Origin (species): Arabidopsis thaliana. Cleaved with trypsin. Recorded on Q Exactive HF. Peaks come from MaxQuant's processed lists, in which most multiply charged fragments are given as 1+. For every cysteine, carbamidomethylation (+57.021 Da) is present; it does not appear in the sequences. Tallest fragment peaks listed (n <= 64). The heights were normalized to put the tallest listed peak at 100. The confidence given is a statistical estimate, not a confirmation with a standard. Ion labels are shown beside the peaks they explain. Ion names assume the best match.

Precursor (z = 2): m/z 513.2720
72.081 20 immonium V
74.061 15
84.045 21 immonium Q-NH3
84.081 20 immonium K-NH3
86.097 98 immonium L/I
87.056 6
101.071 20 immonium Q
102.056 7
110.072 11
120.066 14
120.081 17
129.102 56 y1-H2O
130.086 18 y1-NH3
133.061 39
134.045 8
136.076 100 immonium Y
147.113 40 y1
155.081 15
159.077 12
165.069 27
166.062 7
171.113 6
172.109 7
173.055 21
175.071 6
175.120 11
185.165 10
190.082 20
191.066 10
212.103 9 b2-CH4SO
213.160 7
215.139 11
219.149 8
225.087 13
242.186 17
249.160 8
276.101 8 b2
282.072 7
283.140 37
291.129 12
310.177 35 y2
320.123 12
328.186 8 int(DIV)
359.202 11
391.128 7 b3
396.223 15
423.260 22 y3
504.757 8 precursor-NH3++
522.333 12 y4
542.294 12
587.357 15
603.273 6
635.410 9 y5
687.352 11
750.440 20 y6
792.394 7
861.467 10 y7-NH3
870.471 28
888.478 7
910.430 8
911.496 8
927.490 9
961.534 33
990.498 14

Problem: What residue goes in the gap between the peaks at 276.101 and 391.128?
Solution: The difference is 115.027, which corresponds to aspartate (D), residue mass 115.027.

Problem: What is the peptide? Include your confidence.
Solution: M[Oxidation]QDIVLYK
ID confidence: 99%
Alternative assignments: none in contention

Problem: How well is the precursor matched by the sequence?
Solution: By calculation the m/z is 513.2704, which means an error of +3.0 ppm.

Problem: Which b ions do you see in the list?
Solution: b2 and b3.